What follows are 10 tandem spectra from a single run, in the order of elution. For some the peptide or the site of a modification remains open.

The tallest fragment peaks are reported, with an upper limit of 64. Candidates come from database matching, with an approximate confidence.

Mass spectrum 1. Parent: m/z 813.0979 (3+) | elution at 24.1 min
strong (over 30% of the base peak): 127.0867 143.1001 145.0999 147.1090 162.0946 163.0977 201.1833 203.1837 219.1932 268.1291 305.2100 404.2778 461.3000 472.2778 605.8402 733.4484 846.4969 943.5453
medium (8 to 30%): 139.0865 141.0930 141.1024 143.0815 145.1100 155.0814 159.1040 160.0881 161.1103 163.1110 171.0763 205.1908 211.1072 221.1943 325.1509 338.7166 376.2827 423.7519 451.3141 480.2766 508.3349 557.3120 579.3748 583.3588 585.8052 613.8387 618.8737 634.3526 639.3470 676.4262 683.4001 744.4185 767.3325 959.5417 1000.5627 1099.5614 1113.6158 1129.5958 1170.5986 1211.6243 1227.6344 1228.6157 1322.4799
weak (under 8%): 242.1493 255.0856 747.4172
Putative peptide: [iTRAQ8plex]-VGP[Oxidation]P[Oxidation]GPSGNAGPP[Oxidation]GPP[Oxidation]GPAGK[iTRAQ8plex] 0.70
Peak assignments:
404.2778	b1
605.8402	y10^2
472.2778	y7^2
846.4969	y6
461.3000	b2
268.1291	internal P[Oxidation]GP
305.2100	tag ion
127.0867	internal GP-CO
733.4484	y5
943.5453	y7
451.3141	y1
155.0814	internal GP
423.7519	y6^2
508.3349	y2
676.4262	y4
171.0763	internal GP[Oxidation]
1227.6344	b11
744.4185	b5
211.1072	internal PP[Oxidation]
1113.6158	y9
338.7166	y4^2
1000.5627	y8
376.2827	a1
143.0815	internal GP[Oxidation]-CO
1170.5986	b10
579.3748	y3
1099.5614	b9
557.3120	y9^2
325.1509	internal GPP[Oxidation]G
634.3526	y11^2

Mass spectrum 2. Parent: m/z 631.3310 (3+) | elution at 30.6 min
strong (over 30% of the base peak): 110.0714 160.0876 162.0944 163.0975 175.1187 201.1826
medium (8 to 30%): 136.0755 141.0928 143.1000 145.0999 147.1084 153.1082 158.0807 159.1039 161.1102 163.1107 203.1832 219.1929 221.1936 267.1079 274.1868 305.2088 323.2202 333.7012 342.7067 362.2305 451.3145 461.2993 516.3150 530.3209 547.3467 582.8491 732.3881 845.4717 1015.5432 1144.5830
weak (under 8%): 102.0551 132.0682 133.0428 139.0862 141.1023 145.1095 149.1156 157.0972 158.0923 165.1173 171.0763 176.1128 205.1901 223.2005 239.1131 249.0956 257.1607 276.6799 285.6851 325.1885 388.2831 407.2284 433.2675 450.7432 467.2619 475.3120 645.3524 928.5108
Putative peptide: NK[iTRAQ8plex]HESM[Oxidation]ISELEVR 0.99
Peak assignments:
110.0714	imm(H)
175.1187	y1
333.7012	b3-H2O^2
274.1868	y2
547.3467	b2
1015.5432	y9-CH4SO
530.3209	b2-NH3
732.3881	y6
342.7067	b3^2
1144.5830	y10-CH4SO
845.4717	y7
516.3150	y4
102.0551	imm(E)
928.5108	y8-CH4SO
158.0923	y1-NH3
645.3524	y5
450.7432	b5^2
407.2284	b4^2
257.1607	y2-NH3

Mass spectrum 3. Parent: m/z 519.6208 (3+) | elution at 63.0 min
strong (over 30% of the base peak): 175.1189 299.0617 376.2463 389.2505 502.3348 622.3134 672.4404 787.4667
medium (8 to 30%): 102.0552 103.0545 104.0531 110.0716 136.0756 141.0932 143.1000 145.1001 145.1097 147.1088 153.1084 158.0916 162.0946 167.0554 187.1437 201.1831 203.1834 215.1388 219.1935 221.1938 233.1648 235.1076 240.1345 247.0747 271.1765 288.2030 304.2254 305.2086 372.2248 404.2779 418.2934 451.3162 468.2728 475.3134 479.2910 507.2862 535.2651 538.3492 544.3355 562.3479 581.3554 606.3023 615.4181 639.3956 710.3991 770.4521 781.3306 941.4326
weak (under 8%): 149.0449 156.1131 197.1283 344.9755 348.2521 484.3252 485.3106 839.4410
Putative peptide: [iTRAQ8plex]-AMDFN[Deamidated]GILTIR via the M+1 peak 0.90
Peak assignments:
376.2463	b1
622.3134	b3
502.3348	y4
175.1189	y1
787.4667	y7
672.4404	y6
389.2505	y3
104.0531	imm(M)
507.2862	b2
187.1437	internal LT-CO
158.0916	y1-NH3
271.1765	y2-NH3
215.1388	internal LT
615.4181	y5
288.2030	y2
247.0747	internal MD
372.2248	y3-NH3
479.2910	a2
941.4326	b6
197.1283	internal LT-H2O
348.2521	a1
485.3106	y4-NH3
484.3252	y4-H2O

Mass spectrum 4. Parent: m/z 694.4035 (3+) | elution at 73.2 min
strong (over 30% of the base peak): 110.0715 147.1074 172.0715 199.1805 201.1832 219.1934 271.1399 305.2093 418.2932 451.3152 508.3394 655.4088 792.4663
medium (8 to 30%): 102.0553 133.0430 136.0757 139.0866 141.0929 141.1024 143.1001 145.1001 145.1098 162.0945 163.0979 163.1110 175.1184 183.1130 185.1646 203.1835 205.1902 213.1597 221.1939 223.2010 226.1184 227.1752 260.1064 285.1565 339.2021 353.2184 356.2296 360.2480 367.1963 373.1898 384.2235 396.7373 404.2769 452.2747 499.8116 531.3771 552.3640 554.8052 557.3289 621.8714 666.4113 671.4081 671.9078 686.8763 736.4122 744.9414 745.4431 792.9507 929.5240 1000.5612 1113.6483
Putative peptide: LLGNVLVC[Carbamidomethyl]VLAHHFGK[iTRAQ8plex] 0.99
Peak assignments:
110.0715	imm(H)
199.1805	a2
451.3152	y1
655.4088	y3
508.3394	y2
792.4663	y4
271.1399	internal GNV
227.1752	b2
929.5240	y5
285.1565	internal LGN
373.1898	internal LVC[Carbamidomethyl]
384.2235	internal LGNV
686.8763	y9^2
396.7373	y4^2
1000.5612	y6
736.4122	y10^2
557.3289	y7^2
792.9507	y11^2
133.0430	imm(C(cam))
1113.6483	y7

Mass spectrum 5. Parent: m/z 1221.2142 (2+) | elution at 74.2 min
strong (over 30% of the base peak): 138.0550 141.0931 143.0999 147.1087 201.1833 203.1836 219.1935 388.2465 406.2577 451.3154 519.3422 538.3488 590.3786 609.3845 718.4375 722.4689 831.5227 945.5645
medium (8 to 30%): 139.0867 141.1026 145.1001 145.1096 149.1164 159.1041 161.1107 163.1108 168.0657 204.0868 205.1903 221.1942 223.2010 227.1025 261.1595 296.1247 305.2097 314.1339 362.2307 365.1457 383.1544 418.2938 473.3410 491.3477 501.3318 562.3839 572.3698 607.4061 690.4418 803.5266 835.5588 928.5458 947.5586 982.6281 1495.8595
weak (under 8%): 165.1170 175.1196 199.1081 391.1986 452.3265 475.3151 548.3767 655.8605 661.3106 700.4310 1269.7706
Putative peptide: [iTRAQ8plex]-TLAQLNPESSLFIIASK[iTRAQ8plex] via the M+1 peak 0.99
Peak assignments:
718.4375	b4
945.5645	b6
590.3786	b3
519.3422	b2
406.2577	b1
451.3154	y1
609.3845	y3
538.3488	y2
831.5227	b5
722.4689	y4
501.3318	b2-H2O
305.2097	tag ion
227.1025	internal PE
491.3477	a2
296.1247	internal PES-H2O
690.4418	a4
314.1339	internal PES
1495.8595	y11
572.3698	b3-H2O
562.3839	a3
835.5588	y5
928.5458	b6-NH3
982.6281	y6
803.5266	a5
261.1595	internal LF
199.1081	internal PE-CO
700.4310	b4-H2O
1269.7706	y9

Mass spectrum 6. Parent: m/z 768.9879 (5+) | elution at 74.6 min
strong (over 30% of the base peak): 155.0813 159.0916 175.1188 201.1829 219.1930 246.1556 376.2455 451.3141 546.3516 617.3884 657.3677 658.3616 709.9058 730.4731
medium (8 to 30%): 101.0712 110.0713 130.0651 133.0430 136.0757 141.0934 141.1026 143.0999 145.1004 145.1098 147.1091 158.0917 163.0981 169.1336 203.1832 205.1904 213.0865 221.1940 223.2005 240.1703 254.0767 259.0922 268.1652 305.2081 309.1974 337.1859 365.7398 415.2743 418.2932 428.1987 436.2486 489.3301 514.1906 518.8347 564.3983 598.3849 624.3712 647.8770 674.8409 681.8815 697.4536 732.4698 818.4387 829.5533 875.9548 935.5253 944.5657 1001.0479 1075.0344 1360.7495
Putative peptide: [iTRAQ8plex]-ALGALVDSC[Carbamidomethyl]APGLC[Carbamidomethyl]PDWDSWDASK[iTRAQ8plex]PVTNAR via the M+3 peak 0.99
Peak assignments:
617.3884	b4
730.4731	b5
657.3677	y6
159.0916	imm(W)
546.3516	b3
246.1556	y2
376.2455	b1
175.1188	y1
268.1652	internal PGL
133.0430	imm(C(cam))
489.3301	b2
624.3712	y9^2
829.5533	b6
681.8815	y10^2
514.1906	internal PDWD
1075.0344	y16^2
818.4387	y12^2
944.5657	b7
875.9548	y13^2
158.0917	y1-NH3

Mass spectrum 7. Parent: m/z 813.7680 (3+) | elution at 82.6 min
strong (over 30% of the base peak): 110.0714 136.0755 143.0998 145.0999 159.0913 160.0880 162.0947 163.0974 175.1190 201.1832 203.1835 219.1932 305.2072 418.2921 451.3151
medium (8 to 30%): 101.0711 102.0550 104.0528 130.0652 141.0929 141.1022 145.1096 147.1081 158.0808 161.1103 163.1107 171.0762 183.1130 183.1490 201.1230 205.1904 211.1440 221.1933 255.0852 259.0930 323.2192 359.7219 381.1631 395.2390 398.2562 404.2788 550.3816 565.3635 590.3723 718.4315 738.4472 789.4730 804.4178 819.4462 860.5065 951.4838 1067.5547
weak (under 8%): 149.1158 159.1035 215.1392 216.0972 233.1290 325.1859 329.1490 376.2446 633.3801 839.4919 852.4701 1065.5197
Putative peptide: [iTRAQ8plex]-IFASQ[Deamidated]ASGFSDALTGMVK[iTRAQ8plex] 0.80
Peak assignments:
451.3151	y1
418.2921	b1
738.4472	y4
550.3816	y2
104.0528	imm(M)
565.3635	b2
1067.5547	b8
852.4701	b5
839.4919	y5

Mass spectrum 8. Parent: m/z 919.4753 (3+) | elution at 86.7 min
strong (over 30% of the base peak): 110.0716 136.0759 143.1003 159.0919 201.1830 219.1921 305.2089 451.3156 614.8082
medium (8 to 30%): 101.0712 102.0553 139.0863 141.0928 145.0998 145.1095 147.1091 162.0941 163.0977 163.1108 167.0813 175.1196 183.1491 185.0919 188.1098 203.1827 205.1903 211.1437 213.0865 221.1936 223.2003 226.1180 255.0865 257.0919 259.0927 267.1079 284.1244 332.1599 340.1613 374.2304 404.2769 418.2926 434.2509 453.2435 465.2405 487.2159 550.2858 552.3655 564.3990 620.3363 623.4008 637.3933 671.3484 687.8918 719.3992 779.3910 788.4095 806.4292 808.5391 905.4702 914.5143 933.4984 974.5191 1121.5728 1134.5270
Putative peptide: [iTRAQ8plex]-EWVSPAFC[Carbamidomethyl]QWFVYQATK[iTRAQ8plex] via the M+1 peak 0.98
Peak assignments:
451.3156	y1
159.0919	imm(W)
305.2089	tag ion
136.0759	imm(Y)
806.4292	b4
552.3655	y2
623.4008	y3
434.2509	b1
719.3992	b3
620.3363	b2
974.5191	b6
101.0712	imm(Q)
102.0553	imm(E)
1121.5728	b7
914.5143	y5
788.4095	b4-H2O

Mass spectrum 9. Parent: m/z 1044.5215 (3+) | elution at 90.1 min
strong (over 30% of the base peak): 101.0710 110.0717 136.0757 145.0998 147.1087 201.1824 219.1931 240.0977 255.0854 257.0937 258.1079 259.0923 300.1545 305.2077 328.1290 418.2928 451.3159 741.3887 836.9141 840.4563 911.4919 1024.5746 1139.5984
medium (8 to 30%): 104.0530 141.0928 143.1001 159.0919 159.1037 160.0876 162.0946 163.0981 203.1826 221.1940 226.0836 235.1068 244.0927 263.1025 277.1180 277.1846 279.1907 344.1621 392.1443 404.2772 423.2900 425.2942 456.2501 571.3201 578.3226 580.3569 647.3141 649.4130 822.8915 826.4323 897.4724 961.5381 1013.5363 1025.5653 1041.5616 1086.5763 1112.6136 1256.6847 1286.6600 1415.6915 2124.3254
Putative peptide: [iTRAQ8plex]-LC[Carbamidomethyl]YVALDSEQEMAM[Oxidation]AASSSSVEK[iTRAQ8plex] via the M+1 peak 0.60 or [iTRAQ8plex]-LC[Carbamidomethyl]YVALDSEQEM[Oxidation]AMAASSSSVEK[iTRAQ8plex] via the M+1 peak 0.30
Peak assignments for the first candidate:
451.3159	y1
1024.5746	b6
840.4563	b4
1139.5984	b7
911.4919	b5
418.2928	b1
741.3887	b3
300.1545	internal ALD
136.0757	imm(Y)
101.0710	imm(Q)
578.3226	b2
580.3569	y2
104.0530	imm(M)

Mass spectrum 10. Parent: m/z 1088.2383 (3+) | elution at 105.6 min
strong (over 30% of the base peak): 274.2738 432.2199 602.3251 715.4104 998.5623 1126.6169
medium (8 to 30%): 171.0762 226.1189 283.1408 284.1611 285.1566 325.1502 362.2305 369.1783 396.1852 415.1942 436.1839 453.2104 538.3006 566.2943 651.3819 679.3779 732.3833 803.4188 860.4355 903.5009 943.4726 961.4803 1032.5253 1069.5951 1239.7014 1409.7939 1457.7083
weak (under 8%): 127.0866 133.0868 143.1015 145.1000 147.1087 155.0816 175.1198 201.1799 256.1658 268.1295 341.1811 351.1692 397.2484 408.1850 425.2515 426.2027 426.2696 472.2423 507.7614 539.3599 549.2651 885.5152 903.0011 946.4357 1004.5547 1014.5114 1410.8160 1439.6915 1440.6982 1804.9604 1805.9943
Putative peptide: [iTRAQ8plex]-FISGSM[Oxidation]AGATAQTFIYPMEVMK[iTRAQ8plex]TR via the M+1 peak 0.55
Peak assignments:
943.4726	b6
1014.5114	b7
175.1198	y1

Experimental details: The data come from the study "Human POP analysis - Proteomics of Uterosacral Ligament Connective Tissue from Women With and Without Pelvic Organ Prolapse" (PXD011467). Source organism: Homo sapiens. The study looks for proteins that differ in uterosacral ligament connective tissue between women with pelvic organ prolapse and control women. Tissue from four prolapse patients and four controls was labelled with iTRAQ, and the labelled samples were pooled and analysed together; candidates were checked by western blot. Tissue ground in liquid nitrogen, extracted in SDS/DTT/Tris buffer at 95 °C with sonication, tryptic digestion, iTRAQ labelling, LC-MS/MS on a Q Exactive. Sample conditions: material: uterosacral ligament connective tissue. Protease used: trypsin. Spectra were acquired on Q Exactive.